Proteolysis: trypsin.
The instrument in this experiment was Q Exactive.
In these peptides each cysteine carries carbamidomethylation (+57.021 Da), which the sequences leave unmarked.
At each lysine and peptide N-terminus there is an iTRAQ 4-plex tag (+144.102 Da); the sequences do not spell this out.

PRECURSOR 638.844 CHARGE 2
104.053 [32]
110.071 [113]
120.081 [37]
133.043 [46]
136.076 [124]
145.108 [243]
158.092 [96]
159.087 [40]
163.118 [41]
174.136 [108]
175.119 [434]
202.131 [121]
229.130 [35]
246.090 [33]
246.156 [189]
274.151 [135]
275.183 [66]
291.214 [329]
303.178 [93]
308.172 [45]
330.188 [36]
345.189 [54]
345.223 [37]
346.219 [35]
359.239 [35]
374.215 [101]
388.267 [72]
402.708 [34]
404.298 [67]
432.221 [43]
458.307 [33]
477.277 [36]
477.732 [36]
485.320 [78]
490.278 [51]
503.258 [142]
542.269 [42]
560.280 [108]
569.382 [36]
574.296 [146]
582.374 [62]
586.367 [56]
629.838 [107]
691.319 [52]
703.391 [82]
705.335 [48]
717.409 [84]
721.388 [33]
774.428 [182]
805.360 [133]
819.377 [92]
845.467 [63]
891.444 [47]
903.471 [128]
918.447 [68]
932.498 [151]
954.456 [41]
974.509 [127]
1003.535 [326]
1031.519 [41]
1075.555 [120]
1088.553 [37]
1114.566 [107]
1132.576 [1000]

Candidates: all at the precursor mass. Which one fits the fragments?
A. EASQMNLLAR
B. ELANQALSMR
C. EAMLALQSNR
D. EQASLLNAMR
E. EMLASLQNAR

Best fit: A
Matching the b and y ions to the spectrum gives 15 for A, 3 for B, 5 for C, 5 for D and 5 for E.

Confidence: confident, 99%
Peak labels: 104.053 (immonium M) | 145.108 (cleaved tag) | 158.092 (y_1-NH3) | 175.119 (y_1) | 229.130 (y_2-NH3) | 246.156 (y_2) | 274.151 (b_1) | 345.189 (b_2) | 359.239 (y_3) | 432.221 (b_3) | 542.269 (b_4-H2O) | 560.280 (b_4) | 586.367 (y_5) | 629.838 (precursor-H2O²⁺) | 691.319 (b_5) | 717.409 (y_6) | 805.360 (b_6) | 845.467 (y_7) | 918.447 (b_7) | 932.498 (y_8) | 1003.535 (y_9)